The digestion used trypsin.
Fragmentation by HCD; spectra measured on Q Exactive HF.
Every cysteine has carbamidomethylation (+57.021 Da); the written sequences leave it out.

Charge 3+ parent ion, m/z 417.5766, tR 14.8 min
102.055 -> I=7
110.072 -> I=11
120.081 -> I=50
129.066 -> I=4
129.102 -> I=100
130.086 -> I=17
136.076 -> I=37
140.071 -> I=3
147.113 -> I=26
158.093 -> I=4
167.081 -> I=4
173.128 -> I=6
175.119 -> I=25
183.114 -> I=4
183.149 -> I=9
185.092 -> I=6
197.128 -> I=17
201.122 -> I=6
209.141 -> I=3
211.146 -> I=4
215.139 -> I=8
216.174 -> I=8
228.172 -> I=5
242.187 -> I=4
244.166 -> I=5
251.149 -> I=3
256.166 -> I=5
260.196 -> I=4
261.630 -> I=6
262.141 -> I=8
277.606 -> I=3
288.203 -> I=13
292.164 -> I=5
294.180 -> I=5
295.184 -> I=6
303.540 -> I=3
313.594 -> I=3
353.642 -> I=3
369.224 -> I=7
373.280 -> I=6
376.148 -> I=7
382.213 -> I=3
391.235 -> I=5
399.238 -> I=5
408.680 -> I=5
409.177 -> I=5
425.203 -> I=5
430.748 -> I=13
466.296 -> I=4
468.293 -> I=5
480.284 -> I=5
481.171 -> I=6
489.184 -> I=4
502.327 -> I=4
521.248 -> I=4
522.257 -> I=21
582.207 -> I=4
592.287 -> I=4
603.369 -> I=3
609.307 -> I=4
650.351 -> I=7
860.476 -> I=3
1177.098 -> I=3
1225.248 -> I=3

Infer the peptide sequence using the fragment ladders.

For precursor m/z 417.5766 and charge 3+: neutral mass 1249.708 Da.

y-ion ladder, read starting at the C-terminus, from H2O plus a proton (19.018):
y1 147.113: +128.095 = K
y2 262.141: +115.028 = D
y3 425.203: +163.062 = Y
y4 522.257: +97.054 = P
y5 650.351: +128.094 = K
y7 860.476: +210.125 = a gap consistent with L/I + P
Between the last y ion and the whole peptide (MH+): 390.24 = a gap, not read here

Stepping through the b ions from the N-terminus, beginning from a proton (1.007):
b2 292.164: +291.157 = a gap consistent with K + Y
b3 391.235: +99.071 = V

The steps fix <291.157>V<210.125>KPYDK, where a mass stands for residues that they leave open.

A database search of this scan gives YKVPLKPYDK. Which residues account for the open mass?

YK weighs 291.158, for the gap of 291.157.
PL weighs 210.137, for the gap of 210.125.
Total: 1249.707 Da calculated, 1249.708 Da from the precursor.

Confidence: high, 99%
Ion assignments: 129.102 (y1-18), 130.086 (y1-17), 136.076 (immonium Y), 147.113 (y1), 261.630 (y4^2), 262.141 (y2), 292.164 (b2), 376.148 (internal PYD), 391.235 (b3), 425.203 (y3), 430.748 (y7^2), 480.284 (y8^2), 522.257 (y4), 650.351 (y5), 860.476 (y7)